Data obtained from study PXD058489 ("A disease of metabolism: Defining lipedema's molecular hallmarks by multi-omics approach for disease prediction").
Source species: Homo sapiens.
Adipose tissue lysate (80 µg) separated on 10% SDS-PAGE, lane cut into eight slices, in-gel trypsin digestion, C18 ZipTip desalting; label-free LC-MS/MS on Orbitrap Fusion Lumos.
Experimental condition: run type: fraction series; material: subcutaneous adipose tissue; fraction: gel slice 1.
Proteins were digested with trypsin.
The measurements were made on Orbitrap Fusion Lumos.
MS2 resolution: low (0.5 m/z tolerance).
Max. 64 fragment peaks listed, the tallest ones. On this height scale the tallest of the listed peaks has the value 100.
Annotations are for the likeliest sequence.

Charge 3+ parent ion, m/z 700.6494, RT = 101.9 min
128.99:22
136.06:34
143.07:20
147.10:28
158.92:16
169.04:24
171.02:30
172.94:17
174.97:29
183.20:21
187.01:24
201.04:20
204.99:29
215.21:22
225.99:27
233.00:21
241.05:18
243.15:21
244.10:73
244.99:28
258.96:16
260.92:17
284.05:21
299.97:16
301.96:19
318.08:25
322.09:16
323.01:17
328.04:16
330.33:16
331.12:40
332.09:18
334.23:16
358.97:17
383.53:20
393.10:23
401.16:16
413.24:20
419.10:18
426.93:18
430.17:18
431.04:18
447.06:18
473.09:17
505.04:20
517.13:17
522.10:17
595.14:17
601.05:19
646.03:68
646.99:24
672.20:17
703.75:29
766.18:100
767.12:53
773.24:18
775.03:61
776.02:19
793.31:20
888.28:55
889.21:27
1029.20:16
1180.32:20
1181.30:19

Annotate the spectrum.
147.10 (y1); 244.10 (y2); 331.12 (y3); 430.17 (y4); 517.13 (y5); 646.03 (y6); 775.03 (y7); 888.28 (y8); 204.99 (b2); 318.08 (b3); 447.06 (b4); 128.99 (y1-H2O); 225.99 (y2-H2O); 413.24 (y4-NH3); 187.01 (b2-H2O); 646.99 (y6 13C); 776.02 (y7 13C); 889.21 (y8 13C)

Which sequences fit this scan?
FGLEGDEESTM(ox)LEESVSPK
ID confidence: almost certain